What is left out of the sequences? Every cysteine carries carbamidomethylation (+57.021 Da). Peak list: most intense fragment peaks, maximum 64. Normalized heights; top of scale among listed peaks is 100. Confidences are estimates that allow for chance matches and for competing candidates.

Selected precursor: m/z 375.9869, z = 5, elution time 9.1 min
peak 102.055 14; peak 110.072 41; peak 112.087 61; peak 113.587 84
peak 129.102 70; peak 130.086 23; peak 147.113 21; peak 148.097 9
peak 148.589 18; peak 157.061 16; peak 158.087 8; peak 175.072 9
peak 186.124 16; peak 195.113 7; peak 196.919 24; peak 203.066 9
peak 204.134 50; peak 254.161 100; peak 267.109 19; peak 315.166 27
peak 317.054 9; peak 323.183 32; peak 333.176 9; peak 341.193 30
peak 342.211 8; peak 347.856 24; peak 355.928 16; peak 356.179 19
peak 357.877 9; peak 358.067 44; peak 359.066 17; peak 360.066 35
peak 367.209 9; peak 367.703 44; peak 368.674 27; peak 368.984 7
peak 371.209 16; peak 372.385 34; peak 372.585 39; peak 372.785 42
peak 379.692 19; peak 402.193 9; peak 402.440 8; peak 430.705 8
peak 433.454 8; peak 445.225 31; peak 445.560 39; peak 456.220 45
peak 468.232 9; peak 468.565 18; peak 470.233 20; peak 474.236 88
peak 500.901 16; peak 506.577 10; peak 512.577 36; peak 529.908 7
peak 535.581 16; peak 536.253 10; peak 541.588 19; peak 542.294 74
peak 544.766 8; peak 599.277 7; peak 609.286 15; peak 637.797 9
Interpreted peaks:
mz,ion
147.113,y1 +K
204.134,y2 +G
333.176,y3 +E
470.233,y4 +H
599.277,y5 +E
368.674,y6(2+) +H
445.225,y11(3+)
474.236,y12(3+) +S
512.577,y13(3+) +D
541.588,y14(3+) +S
254.161,b2 +RP
341.193,b3 +S
456.220,b4 +D
129.102,y1-18
130.086,y1-17
186.124,y2-18
315.166,y3-18
158.087,y3-18(2+)
323.183,b3-18
372.385,precursor-18(5+)
372.585,precursor-17(5+)
157.061,internal SS-18
175.072,internal SS
203.066,internal SD
267.109,internal EH
102.055,Imm-E
110.072,Imm-H
112.087,Imm-R-17
372.785,precursor-17(5+) isotope
445.560,y11(3+) isotope
Shortlist:
1) RPSDSSRPKEHEHEGK [0.99]
Molecular formula: C76H122N28O28; Monoisotopic mass: 1874.8983 Da; Precursor mass error: -0.1 ppm; Cleavages seen: 10 of 15; Protein match: SNW domain-containing protein 1 (SNW1, Q13573); Protein positions: 516-531; Taxon: Homo sapiens

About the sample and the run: Material from Homo sapiens was analysed. Sample details: strain: HEK293T; medium: DMEM with 10% fetal calf serum and 2 mM glutamine; method: Q Exactive, HCD, label-free. Protein digestion was performed with trypsin. Fragmentation technique: HCD.